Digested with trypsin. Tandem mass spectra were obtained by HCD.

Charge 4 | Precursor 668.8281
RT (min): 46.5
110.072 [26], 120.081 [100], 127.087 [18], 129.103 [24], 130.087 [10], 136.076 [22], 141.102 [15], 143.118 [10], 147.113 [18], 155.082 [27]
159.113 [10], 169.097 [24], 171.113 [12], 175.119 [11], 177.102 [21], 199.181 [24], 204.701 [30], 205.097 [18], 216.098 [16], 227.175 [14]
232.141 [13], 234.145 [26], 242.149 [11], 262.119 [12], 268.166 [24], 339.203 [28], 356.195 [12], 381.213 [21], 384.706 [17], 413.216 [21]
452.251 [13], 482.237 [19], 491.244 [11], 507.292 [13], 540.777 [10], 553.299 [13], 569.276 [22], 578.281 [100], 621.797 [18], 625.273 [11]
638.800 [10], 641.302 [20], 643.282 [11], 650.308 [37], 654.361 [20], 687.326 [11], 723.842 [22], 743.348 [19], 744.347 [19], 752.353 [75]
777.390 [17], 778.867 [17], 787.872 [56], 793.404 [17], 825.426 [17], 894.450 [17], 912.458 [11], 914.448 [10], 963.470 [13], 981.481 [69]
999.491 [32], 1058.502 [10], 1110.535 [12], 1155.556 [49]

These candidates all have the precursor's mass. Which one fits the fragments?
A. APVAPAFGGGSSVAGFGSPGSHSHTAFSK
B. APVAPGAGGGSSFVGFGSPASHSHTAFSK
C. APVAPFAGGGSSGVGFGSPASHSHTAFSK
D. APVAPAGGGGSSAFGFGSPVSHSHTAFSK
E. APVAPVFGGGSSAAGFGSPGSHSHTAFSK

Candidate A, APVAPAFGGGSSVAGFGSPGSHSHTAFSK. Matched b and y ion counts: 23 for A, 10 for B, 14 for C, 11 for D and 18 for E.

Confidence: 95%
Other possibilities: PAVAPAFGGGSSVAGFGSPGSHSHTAFSK (5%)
Fragment annotation (best match): [(147.113, "y1"), (234.145, "y2"), (381.213, "y3"), (452.251, "y4"), (553.299, "y5"), (777.390, "y7"), (914.448, "y8"), (1058.502, "y10"), (1155.556, "y11"), (578.281, "y11^2"), (621.797, "y12^2"), (650.308, "y13^2"), (723.842, "y14^2"), (752.353, "y15^2"), (787.872, "y16^2"), (169.097, "b2"), (268.166, "b3"), (339.203, "b4"), (507.292, "b6"), (654.361, "b7"), (825.426, "b10"), (912.458, "b11"), (999.491, "b12"), (129.103, "y1-18"), (130.087, "y1-17"), (569.276, "y11-18^2"), (641.302, "y13-18^2"), (743.348, "y15-18^2"), (778.867, "y16-18^2"), (894.450, "b11-18"), (981.481, "b12-18"), (141.102, "a2"), (127.087, "PG-28 internal"), (143.118, "VA-28 internal"), (155.082, "PG internal"), (171.113, "VA internal"), (177.102, "FG-28 internal"), (205.097, "FG internal"), (262.119, "FGG internal"), (110.072, "H immonium"), (120.081, "F immonium")]